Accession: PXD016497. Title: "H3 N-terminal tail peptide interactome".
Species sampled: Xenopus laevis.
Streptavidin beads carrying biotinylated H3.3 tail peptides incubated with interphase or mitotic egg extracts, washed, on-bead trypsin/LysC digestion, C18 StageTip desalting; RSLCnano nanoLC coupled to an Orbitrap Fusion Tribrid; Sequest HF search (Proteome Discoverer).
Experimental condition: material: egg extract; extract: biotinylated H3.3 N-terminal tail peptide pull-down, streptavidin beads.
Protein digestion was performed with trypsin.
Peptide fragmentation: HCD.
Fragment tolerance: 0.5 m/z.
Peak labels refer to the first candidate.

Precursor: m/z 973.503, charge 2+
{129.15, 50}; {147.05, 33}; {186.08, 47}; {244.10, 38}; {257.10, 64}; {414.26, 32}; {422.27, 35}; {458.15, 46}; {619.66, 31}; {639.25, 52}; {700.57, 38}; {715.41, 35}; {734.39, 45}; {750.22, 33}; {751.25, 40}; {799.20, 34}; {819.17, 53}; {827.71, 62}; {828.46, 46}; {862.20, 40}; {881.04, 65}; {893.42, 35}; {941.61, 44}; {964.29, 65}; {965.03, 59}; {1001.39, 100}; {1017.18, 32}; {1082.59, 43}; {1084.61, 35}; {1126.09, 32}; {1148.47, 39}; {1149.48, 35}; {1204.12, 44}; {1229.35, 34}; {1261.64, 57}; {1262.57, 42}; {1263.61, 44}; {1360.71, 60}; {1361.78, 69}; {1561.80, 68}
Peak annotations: y1 +K (147.05), y7 (751.25), y9 +HI (1001.39), y10 +F (1148.47), y11 +L (1261.64), y12 +V (1360.71), y16^2 (881.04), b2 +GQ (186.08), b3 +A (257.10), b10 (1082.59), y1-H2O (129.15), prec-H2O^2 (964.29), y10+i (1149.48), y11+i (1262.57)
Rank 1: GQAESIVLFHIQSTSNSK, secure, 99%
Matched intensity: 40%
Bonds covered: 9 of 17
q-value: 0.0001
Residues the ladder does not order: G1-Q2, E4-I6, Q12-S17